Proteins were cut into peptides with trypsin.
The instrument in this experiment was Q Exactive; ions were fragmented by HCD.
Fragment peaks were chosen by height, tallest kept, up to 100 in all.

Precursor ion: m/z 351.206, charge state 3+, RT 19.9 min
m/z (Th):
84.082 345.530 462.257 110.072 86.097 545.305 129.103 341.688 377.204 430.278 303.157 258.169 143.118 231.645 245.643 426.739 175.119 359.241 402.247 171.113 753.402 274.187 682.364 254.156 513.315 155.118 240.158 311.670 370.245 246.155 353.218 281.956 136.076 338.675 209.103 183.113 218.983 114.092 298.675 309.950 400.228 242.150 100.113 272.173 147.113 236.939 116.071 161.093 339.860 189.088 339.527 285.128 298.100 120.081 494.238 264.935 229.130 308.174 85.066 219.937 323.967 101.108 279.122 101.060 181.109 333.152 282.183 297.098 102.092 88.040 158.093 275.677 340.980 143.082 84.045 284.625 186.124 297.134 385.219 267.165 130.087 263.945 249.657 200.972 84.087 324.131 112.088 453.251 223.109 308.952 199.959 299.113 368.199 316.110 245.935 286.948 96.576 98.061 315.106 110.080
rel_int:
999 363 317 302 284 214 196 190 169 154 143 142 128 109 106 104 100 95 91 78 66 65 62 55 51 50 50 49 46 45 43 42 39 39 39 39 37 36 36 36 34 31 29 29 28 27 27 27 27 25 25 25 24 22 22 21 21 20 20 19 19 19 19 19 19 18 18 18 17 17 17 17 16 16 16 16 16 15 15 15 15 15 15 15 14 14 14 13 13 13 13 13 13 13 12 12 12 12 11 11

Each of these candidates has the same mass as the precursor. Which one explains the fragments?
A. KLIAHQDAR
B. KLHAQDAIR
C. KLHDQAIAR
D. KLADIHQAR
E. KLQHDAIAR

(E)
Matches (b and y ions) = 4 for A, 3 for B, 6 for C, 3 for D and 11 for E.

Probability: 99%
Interpreted peaks: immonium Q-17 at 84.05, immonium K-17 at 84.08, immonium L/I at 86.10, immonium D at 88.04, a(1) at 101.11, immonium H at 110.07, immonium R-17 at 112.09, y(1)-17 at 158.09, y(1) at 175.12, y(2)-17 at 229.13, internal LQ at 242.15, b(4)-17^2 at 245.64, y(2) at 246.16, b(4)^2 at 254.16, b(5)-17^2 at 303.16, b(5)^2 at 311.67, internal HDA at 324.13, b(6)-17^2 at 338.68, y(6)^2 at 341.69, parent-17^3 at 345.53, b(3)-17 at 353.22, y(3) at 359.24, b(3) at 370.25, y(4) at 430.28, y(8)-18^2 at 453.25, y(8)^2 at 462.26, internal LQHD at 494.24, y(5) at 545.31, y(6) at 682.36